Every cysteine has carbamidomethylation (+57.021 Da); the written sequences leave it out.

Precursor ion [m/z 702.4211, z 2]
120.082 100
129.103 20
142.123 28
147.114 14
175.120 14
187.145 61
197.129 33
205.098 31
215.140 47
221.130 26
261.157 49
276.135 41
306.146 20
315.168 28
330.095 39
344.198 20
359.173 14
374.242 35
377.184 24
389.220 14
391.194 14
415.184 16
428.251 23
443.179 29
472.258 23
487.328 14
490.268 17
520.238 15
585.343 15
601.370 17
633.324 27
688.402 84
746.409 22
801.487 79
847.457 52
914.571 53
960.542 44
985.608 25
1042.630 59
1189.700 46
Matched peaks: 147.114 is y1 +K | 261.157 is y2 +N | 374.242 is y3 +L | 487.328 is y4 +I | 601.370 is y5 +N | 688.402 is y6 +S | 801.487 is y7 +L | 914.571 is y8 +L | 985.608 is y9 +A | 1042.630 is y10 +G | 1189.700 is y11 +F | 215.140 is b2 +IT | 490.268 is b5 +FGA | 129.103 is y1-H2O | 197.129 is b2-H2O | 344.198 is b3-H2O | 472.258 is b5-H2O | 585.343 is b6-H2O | 187.145 is a2 | 205.098 is internal FG | 276.135 is internal FGA | 306.146 is internal TFG | 315.168 is internal LSN | 377.184 is internal TFGA | 389.220 is internal FGAL | 428.251 is internal LLSN | 120.082 is F immonium
Candidate: ITFGALLSNILNK, almost certain
Modified residues: none | Formula: C65H110N16O18 | Matched intensity: 74% | Neutral mass: 1402.828 Da | Order taken from the database: I1-T2

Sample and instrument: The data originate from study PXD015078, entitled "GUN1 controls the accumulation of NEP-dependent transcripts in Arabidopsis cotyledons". Origin (species): Arabidopsis thaliana. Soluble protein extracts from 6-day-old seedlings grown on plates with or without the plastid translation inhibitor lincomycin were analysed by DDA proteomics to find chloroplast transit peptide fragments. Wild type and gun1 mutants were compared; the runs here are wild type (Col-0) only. The sample: strain: Col-0; genotype: wild type; material: seedlings (cotyledons); treatment: none (no lincomycin); time: 6 days after sowing; extract: soluble protein fraction. The protein sample was treated with trypsin for digestion. Instrument for these spectra: Q Exactive.